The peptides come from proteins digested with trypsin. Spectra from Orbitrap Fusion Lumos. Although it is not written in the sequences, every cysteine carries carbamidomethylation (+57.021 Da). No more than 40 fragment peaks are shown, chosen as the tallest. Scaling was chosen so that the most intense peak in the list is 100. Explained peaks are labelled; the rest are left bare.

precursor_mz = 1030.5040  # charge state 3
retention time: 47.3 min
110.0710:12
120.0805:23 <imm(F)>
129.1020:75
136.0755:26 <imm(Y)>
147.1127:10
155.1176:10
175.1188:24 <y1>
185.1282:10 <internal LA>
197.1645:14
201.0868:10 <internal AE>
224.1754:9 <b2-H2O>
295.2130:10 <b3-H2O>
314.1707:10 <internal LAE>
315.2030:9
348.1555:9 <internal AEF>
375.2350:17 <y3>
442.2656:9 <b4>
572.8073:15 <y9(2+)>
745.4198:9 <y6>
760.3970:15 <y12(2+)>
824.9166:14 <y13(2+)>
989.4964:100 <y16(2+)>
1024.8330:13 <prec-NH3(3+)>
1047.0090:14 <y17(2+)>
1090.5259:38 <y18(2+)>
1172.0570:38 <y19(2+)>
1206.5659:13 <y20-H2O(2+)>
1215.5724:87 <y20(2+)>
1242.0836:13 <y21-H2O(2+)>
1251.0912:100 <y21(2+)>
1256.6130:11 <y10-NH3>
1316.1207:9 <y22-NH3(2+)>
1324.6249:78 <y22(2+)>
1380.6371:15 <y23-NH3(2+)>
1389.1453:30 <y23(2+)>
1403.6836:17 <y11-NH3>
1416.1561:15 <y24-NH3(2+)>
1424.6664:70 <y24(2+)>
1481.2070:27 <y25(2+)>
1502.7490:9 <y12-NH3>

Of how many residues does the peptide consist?
It has 26 residues.

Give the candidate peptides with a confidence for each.
1) KLAEFASYSDSLEEVFENREQIEISR (very strong, 99%)

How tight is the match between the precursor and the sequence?
Referenced to the computed m/z of 1030.5069, the error is -2.8 ppm.